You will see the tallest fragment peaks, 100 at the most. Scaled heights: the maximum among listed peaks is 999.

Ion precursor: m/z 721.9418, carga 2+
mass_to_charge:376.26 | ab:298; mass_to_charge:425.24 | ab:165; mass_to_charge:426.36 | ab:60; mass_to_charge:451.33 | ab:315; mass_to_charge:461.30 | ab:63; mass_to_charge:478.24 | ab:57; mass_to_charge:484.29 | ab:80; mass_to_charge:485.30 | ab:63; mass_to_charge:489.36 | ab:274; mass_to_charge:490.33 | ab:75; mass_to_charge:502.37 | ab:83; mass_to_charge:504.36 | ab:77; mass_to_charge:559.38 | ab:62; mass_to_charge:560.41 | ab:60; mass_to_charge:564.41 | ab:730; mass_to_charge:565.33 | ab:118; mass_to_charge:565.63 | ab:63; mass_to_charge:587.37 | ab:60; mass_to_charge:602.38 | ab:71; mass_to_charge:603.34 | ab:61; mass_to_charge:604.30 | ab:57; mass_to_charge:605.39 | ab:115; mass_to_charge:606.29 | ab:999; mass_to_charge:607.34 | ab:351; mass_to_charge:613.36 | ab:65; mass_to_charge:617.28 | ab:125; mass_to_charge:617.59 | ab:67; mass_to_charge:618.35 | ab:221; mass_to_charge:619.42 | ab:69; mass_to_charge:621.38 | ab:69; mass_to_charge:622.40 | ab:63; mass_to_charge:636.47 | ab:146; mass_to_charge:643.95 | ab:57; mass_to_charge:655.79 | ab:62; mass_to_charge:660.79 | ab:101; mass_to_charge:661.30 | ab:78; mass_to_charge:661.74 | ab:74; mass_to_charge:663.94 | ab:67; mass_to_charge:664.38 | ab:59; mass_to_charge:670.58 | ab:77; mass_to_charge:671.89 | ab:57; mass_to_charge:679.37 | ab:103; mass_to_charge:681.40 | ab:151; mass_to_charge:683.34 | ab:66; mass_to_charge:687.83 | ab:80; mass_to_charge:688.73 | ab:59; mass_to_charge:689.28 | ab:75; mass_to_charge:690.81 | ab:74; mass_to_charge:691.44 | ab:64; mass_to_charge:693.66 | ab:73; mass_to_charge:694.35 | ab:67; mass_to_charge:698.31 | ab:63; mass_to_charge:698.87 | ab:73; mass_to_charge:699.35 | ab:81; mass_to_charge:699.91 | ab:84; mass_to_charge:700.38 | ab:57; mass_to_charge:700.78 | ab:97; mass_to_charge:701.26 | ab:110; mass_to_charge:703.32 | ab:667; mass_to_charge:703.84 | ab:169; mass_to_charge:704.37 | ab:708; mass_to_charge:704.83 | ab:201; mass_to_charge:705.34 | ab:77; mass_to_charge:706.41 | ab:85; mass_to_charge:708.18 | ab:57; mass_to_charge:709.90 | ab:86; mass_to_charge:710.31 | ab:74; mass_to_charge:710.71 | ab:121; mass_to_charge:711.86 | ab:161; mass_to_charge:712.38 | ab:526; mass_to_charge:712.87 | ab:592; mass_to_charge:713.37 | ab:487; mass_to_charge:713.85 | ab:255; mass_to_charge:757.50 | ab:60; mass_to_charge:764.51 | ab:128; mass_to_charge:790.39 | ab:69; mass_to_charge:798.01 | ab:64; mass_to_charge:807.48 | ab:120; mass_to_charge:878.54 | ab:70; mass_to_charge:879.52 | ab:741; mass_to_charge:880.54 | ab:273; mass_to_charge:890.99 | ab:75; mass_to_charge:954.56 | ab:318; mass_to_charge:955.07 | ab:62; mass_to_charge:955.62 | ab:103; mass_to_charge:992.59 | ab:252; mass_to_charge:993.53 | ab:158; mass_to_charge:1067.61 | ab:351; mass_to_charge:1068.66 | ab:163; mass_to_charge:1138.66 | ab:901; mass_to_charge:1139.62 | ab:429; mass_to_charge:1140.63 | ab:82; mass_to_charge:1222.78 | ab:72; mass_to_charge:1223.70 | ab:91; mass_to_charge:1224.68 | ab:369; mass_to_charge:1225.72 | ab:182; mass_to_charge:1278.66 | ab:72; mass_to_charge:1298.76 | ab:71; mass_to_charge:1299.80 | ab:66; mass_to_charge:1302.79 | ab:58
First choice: (+304.21)-ALFQDIK(+304.21) [very strong]
Chemical formula: C53[13C]14H111N15[15N]2O17
Precursor mass error: -4.4 ppm
Share of listed intensity explained: 32%
Cleavages seen: 6 of 6
From protein: Ferritin light chain (FTL, P02792)
Position in protein: 77-83
Observed mass: 1441.869 Da
Peaks accounted for:
| m/z | ion |
|---|---|
| 879.52 | b_5 |
| 564.41 | y_2 |
| 712.87 | precursor-H2O²⁺ |
| 1067.61 | y_6 |
| 954.56 | y_5 |
| 451.33 | y_1 |
| 376.26 | b_1 |
| 489.36 | b_2 |
| 880.54 | b_5 13C |
| 992.59 | b_6 |
| 618.35 | b_3-H2O |
| 1068.66 | y_6 13C |
| 993.53 | b_6 13C |
| 636.47 | b_3 |
| 764.51 | b_4 |
| 807.48 | y_4 |
| 565.33 | y_2 13C |
| 679.37 | y_3 |
| 490.33 | b_2 13C |
| 461.30 | a_2 |

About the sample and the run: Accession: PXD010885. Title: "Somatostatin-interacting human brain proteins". Taxonomy: Homo sapiens. Sample conditions: material: brain frontal lobe extract; clinical group: non-dementia postmortem; extract: streptavidin affinity capture eluate with biotinylated somatostatin peptide baits; mixed baits: SST28, SST14, SST14Δ7–10 control. Protease: trypsin. Acquisition details: instrument Orbitrap Fusion ETD, fragmentation CID. Fragment masses are of low resolution, good to about 0.5 m/z.